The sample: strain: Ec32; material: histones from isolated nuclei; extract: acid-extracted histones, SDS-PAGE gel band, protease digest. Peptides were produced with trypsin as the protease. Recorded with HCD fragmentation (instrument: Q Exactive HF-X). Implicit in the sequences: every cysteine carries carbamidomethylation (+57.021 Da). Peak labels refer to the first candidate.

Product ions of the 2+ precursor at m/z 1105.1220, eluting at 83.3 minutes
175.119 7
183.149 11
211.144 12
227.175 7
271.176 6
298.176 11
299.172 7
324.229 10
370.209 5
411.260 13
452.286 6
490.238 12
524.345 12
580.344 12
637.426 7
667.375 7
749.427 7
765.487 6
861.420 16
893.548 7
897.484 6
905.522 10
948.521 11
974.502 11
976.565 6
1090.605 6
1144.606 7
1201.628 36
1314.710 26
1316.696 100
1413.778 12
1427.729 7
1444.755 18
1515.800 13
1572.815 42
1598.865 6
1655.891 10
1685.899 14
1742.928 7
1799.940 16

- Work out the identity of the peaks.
  175.12 = y_1 +R, 749.43 = y_6, 905.52 = y_8 +GV, 976.57 = y_9 +A, 1090.61 = y_10 +N, 1316.70 = y_12 +PE, 1444.76 = y_13 +Q, 1515.80 = y_14 +A, 1572.82 = y_15 +G, 1685.90 = y_16 +L, 948.52 = y_18^2 +PI, 227.18 = b_2 +LL, 411.26 = b_4 +SP, 524.35 = b_5 +I, 637.43 = b_6 +L, 765.49 = b_8 +GA, 893.55 = b_9 +Q, 1201.63 = y_11-18, 1427.73 = y_13-17, 183.15 = PI-28 internal, 211.14 = PI internal, 298.18 = LSP internal, 324.23 = PIL internal, 370.21 = LGAQ internal, 452.29 = PILGA internal, 580.34 = PILGAQ internal

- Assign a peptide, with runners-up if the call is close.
  1. LLSPILGAQPENAGVQTFVVR, probability 0.99

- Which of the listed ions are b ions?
  b2, b4, b5, b6, b8 and b9.

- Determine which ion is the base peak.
  At m/z 1316.696 the ion is y_12, which denotes the last 12 residues (PENAGVQTFVVR), charge 1+.

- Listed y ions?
  y1, y6, y8, y9, y10, y12, y13, y14, y15, y16 and y18.